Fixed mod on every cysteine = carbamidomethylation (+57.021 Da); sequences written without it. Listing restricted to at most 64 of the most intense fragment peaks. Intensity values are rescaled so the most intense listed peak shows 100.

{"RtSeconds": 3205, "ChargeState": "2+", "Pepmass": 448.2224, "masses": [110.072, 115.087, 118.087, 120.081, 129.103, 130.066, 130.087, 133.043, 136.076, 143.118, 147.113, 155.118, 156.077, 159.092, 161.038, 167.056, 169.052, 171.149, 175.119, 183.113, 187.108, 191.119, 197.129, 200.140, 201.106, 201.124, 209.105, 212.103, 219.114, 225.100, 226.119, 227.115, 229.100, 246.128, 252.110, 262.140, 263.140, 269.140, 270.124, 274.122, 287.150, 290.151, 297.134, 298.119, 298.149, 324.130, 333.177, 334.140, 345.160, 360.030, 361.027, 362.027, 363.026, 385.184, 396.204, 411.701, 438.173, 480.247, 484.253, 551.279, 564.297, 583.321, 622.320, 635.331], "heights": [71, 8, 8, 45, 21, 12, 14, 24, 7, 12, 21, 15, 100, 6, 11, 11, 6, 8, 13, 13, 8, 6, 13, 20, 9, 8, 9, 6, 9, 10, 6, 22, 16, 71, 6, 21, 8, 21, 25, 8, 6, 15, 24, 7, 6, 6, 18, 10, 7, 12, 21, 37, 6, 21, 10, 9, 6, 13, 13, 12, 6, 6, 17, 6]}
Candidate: CLAAFADK (99%)
Chemical formula: C39H62N10O12S; Calculated monoisotopic mass: 894.4269 Da; Mass error: +3.7 ppm; Intensity explained: 31%; Bond coverage: 6 of 7; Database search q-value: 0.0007; Neutral mass: 894.430 Da
Assigned peaks: 246.128 = a2, 120.081 = immonium F, 133.043 = a1, 129.103 = y1-H2O, 262.140 = y2, 147.113 = y1, 333.177 = y3, 622.320 = y6, 290.151 = int(AAF), 130.087 = y1-NH3, 480.247 = y4, 551.279 = y5, 334.140 = int(FAD), 274.122 = b2, 345.160 = b3

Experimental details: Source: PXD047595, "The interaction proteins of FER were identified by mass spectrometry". Biological source: Arabidopsis thaliana. Protease used: trypsin. Which instrument and fragmentation? Q Exactive Plus and HCD.